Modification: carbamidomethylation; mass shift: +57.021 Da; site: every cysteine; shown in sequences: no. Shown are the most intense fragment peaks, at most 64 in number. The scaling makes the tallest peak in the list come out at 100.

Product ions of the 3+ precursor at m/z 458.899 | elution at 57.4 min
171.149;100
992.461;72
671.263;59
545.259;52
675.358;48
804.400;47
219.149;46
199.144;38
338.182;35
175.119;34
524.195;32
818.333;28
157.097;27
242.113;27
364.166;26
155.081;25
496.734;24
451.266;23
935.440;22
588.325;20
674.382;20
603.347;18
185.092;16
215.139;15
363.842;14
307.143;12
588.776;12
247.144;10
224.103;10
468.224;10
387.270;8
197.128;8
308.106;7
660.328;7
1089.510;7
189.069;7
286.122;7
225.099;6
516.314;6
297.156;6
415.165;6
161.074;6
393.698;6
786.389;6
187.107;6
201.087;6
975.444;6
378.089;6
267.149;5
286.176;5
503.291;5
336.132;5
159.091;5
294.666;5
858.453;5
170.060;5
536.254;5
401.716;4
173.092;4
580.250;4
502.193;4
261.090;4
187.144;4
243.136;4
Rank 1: VVSPGMESHLYR (confident)
Intensity explained: 66%
Bond coverage: 10 of 11
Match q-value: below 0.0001
From protein: Flavin-dependent thymidylate synthase (thyX, Q5LTY7)
Protein positions: 24-35
Taxon: Ruegeria pomeroyi
Measured neutral mass: 1373.675 Da
Order not shown by the fragments: none
Annotation: 155.081 is internal PG, 157.097 is internal SP-CO, 161.074 is internal GM-CO, 171.149 is a2, 175.119 is y1, 185.092 is internal SP, 187.107 is internal VS, 189.069 is internal GM, 199.144 is b2, 224.103 is internal SPG-H2O, 225.099 is internal SH, 242.113 is internal SPG, 261.090 is internal ME, 286.122 is internal PGM, 286.176 is b3, 294.666 is y4²⁺, 338.182 is y2, 363.842 is y9³⁺, 393.698 is y6-H2O²⁺, 415.165 is internal PGME, 451.266 is y3, 468.224 is y7²⁺, 496.734 is y8²⁺, 502.193 is internal PGMES, 536.254 is y9-H2O²⁺, 545.259 is y9²⁺, 588.325 is y4, 588.776 is y10²⁺, 675.358 is y5, 786.389 is y6-H2O, 804.400 is y6, 935.440 is y7, 992.461 is y8, 1089.510 is y9

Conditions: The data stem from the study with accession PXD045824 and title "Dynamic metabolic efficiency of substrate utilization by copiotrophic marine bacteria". The study's record names Alteromonas macleodii and Ruegeria pomeroyi DSS-3. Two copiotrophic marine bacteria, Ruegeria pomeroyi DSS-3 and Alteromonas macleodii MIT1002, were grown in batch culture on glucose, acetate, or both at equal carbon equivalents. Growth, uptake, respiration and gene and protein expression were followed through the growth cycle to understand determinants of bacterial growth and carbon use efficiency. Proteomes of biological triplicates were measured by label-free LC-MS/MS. Sample conditions: strain: DSS-3; material: cells; medium: glucose + acetate. The digest was prepared with trypsin. Source instrument: Orbitrap Fusion.